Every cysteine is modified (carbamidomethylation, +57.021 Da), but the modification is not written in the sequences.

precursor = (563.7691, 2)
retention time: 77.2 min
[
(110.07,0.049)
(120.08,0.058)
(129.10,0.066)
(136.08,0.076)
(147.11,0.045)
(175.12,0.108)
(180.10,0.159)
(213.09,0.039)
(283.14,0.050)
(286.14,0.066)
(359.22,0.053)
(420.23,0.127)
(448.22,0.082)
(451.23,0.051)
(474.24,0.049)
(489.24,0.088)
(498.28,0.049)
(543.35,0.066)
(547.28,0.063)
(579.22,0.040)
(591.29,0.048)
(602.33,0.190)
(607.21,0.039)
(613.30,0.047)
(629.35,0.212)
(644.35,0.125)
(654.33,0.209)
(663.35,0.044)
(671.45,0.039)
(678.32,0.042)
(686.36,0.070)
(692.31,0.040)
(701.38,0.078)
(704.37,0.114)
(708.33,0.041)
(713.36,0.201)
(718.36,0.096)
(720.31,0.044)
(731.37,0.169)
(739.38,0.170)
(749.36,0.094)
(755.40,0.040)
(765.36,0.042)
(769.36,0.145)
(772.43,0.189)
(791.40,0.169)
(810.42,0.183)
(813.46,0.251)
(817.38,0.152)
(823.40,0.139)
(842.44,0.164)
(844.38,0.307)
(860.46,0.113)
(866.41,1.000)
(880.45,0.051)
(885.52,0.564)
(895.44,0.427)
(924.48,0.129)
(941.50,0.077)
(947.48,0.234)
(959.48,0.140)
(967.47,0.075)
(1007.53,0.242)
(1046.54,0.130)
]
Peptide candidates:
  IM[+15.9949]PDSFCLK, 0.99
Theoretical neutral mass: 1125.5199 Da | Precursor error: +3.4 ppm
Fragment annotation: imm(F) 120.08, y1-H2O 129.10, y1 147.11, y3 420.23, y5 654.33, y6 769.36, y7 866.41

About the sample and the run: Organisms in this study: Homo sapiens and Toxoplasma gondii RH. The study tests whether the transcription factors AP2XII-1 and AP2XI-2 repress merozoite genes in Toxoplasma tachyzoites. Human fibroblasts were infected with an RH strain in which both factors carry auxin-inducible degrons. The cells were treated with indole-3-acetic acid for 24, 32 or 48 h or mock-treated, and whole-proteome changes were measured in three biological replicates per condition. Sample conditions: strain: RH AP2XII-1 mAID / AP2XI-2 mAID; material: infected human foreskin fibroblast cells; genotype: AP2XII-1 and AP2XI-2 conditional double knockdown (auxin-inducible degron); treatment: indole-3-acetic acid (AP2 depletion); time: 48 h; medium: DMEM with 10% fetal bovine serum. The peptides come from proteins digested with trypsin. Spectra were acquired on Q Exactive HF.